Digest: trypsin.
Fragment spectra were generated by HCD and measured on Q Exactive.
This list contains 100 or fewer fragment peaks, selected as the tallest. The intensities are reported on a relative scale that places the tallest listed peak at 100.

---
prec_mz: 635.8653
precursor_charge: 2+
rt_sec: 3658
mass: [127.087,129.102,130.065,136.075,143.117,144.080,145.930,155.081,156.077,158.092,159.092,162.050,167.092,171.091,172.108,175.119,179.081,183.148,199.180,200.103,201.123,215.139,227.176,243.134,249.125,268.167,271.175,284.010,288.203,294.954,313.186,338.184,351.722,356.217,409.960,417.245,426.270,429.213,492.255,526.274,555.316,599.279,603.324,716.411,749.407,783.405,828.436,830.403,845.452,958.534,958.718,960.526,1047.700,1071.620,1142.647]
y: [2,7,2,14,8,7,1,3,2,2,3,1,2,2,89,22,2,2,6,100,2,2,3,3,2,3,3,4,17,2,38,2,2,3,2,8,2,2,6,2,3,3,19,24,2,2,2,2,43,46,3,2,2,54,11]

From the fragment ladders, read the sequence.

Precursor record: m/z 635.8653 | charge 2+ | neutral mass 1269.716 Da.

The y ladder begins at 19.018 (water plus a proton) and is read from the C-terminus:
y1 175.119: +156.101 = R
y2 288.203: +113.084 = L/I
y3 417.245: +129.042 = E
y4 603.324: +186.079 = W
y5 716.411: +113.087 = L/I
y6 845.452: +129.041 = E
y7 958.534: +113.082 = L/I
y8 1071.620: +113.086 = L/I
y9 1142.647: +71.027 = A
Going from the last y ion to the whole peptide (MH+): 128.08 = A with the terminal +57.02

Starting from a proton (1.007), the b series reads from the N-terminus:
b2 200.103: +199.096 = possibly A + Q (order not shown)
b3 313.186: +113.083 = L/I
b4 426.270: +113.084 = L/I
b5 555.316: +129.046 = E

The sequence assigned to this spectrum is [Carbamidomethyl]-AALLELWELR, and its computed mass is 1269.708 Da. Note that the steps do not separate L from I.

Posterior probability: 0.85
Peak labels: 158.09 [y1-NH3]; 159.09 [W immonium]; 172.11 [a2]; 175.12 [y1]; 199.18 [LL-CO internal]; 200.10 [b2]; 215.14 [LE-CO internal]; 227.18 [LL internal]; 243.13 [LE internal]; 271.18 [y2-NH3]; 288.20 [y2]; 313.19 [b3]; 356.22 [LLE internal]; 417.25 [y3]; 426.27 [b4]; 429.21 [ELW internal]; 555.32 [b5]; 603.32 [y4]; 716.41 [y5]; 845.45 [y6]; 958.53 [y7]; 1071.62 [y8]; 1142.65 [y9]